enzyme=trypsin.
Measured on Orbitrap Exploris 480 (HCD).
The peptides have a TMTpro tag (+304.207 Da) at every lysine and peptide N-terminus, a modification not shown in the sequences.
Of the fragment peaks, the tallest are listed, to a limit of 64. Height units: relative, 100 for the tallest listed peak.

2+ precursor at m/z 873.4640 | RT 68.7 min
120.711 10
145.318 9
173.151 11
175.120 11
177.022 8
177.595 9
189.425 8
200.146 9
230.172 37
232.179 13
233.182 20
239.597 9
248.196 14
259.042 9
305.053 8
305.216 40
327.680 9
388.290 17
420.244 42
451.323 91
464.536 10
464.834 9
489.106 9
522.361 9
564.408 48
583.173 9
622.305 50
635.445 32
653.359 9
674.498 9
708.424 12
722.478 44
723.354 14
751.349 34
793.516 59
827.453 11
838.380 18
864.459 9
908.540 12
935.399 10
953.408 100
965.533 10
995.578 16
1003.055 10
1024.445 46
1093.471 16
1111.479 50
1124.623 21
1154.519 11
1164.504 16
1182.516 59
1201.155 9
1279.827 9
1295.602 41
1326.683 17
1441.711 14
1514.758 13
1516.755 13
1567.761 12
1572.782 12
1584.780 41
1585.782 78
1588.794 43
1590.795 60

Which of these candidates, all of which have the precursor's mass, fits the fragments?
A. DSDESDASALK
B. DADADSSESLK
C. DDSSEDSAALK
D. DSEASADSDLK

DSDESDASALK, candidate A.

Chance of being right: 0.99
Interpreted peaks:
mz,ion
305.216,tag ion
420.244,b_1
451.323,y_1
564.408,y_2
622.305,b_3
635.445,y_3
722.478,y_4
723.354,a_4
751.349,b_4
793.516,y_5
838.380,b_5
864.459,prec-H2O(2+)
908.540,y_6
935.399,b_6-H2O
953.408,b_6
995.578,y_7
1024.445,b_7
1093.471,b_8-H2O
1111.479,b_8
1124.623,y_8
1154.519,a_9
1164.504,b_9-H2O
1182.516,b_9
1295.602,b_10
1326.683,y_10